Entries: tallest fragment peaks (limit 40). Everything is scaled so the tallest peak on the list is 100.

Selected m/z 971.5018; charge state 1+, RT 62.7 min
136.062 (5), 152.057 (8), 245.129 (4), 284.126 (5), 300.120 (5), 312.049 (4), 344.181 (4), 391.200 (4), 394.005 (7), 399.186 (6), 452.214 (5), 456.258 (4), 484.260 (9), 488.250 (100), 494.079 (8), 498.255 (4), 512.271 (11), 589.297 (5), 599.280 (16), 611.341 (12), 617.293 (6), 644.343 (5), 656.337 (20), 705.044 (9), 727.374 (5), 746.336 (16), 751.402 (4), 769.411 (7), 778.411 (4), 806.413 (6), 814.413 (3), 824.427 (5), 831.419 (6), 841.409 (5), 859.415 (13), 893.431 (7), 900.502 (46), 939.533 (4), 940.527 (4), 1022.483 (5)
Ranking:
- FPAPAPPQF (confidence 99%)
PTMs: none
Chemical formula: C49H66N10O11
Calculated mass: 970.4913 Da
Cleavages seen: 6 of 8
Source protein: Sterol regulatory element-binding protein 1 (SREBF1, P36956)
Protein's organism: Homo sapiens
Measured neutral mass: 970.495 Da
Annotation: 391.20 is y3, 488.25 is y4, 656.34 is y6, 727.37 is y7, 824.43 is y8, 245.13 is b2, 484.26 is b5, 806.41 is b8, 456.26 is a5

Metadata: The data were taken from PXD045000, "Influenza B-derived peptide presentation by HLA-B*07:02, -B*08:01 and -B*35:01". Sample organism: Homo sapiens. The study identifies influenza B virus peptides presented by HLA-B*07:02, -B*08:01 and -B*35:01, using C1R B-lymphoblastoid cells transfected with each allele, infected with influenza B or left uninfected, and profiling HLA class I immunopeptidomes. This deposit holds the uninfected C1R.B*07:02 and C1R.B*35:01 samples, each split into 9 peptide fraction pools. The sample: strain: C1R.B*35:01; material: B-lymphoblastoid cells; genotype: transfected with HLA-B*35:01; treatment: uninfected; extract: HLA class I peptides immunopurified with W6/32 antibody; fraction: pool 1. Undigested sample; no protease applied. Data acquired on Q Exactive.